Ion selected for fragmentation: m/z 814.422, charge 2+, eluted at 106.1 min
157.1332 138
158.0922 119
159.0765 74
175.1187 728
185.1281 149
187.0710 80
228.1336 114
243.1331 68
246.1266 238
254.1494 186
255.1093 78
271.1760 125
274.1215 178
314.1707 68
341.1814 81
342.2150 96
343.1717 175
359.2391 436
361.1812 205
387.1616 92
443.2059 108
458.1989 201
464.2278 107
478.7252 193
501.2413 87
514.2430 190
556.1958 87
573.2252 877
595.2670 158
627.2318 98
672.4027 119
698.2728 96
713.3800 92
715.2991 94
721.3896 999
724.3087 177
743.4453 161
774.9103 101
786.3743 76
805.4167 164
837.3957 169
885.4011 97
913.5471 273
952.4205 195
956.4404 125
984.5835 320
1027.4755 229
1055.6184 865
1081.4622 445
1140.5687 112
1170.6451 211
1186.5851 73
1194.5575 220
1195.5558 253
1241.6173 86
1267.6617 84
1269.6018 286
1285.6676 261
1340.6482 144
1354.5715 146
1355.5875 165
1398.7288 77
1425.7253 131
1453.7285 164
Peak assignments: [(157.1332, "int AL-CO"), (158.0922, "y1-NH3+"), (159.0765, "a2+"), (175.1187, "y1+"), (185.1281, "int AL"), (187.0710, "b2+"), (243.1331, "int LE"), (271.1760, "y2-NH3+"), (314.1707, "int ALE"), (342.2150, "y3-NH3+"), (343.1717, "b3+"), (359.2391, "y3+"), (387.1616, "int DRD"), (443.2059, "b9++"), (458.1989, "b4+"), (478.7252, "b10++"), (514.2430, "b11++"), (556.1958, "b5-NH3+"), (573.2252, "b5+"), (627.2318, "b6-NH3+"), (672.4027, "y6+"), (698.2728, "b7-NH3+"), (715.2991, "b7+"), (721.3896, "y14++"), (743.4453, "y7+"), (805.4167, "prec-H2O++"), (885.4011, "b9+"), (913.5471, "y9+"), (956.4404, "b10+"), (984.5835, "y10+"), (1027.4755, "b11+"), (1055.6184, "y11+"), (1140.5687, "b12+"), (1170.6451, "y12+"), (1241.6173, "a13+"), (1267.6617, "y13-H2O+"), (1269.6018, "b13+"), (1285.6676, "y13+"), (1340.6482, "b14+"), (1425.7253, "a15+"), (1453.7285, "b15+")]
Plausible peptides:
- ADRDDAAVAAALEALR, probability 99%
PTMs: none | Matched intensity: 72% | Bonds covered: 13 of 15 | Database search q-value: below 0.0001 | Organism: Ruegeria pomeroyi | Observed mass: 1626.829 Da
Further peaks fit a co-eluting peptide: GTIC[Carbamidomethyl]IEDIEMGMTR (2+), giving y4+ 464.2278, y5+ 595.2670, y6+ 724.3087, y7+ 837.3957, y8+ 952.4205, y9+ 1081.4622, y11+ 1354.5715

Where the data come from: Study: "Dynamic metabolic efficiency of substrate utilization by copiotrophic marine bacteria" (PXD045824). Species in the dataset: Alteromonas macleodii and Ruegeria pomeroyi DSS-3. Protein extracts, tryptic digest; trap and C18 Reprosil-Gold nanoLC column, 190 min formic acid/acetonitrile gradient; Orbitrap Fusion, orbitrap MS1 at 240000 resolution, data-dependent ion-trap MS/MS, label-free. Recorded for this sample: strain: DSS-3; material: cells; medium: acetate. Peptides were generated by digestion with trypsin. Acquired on Orbitrap Fusion.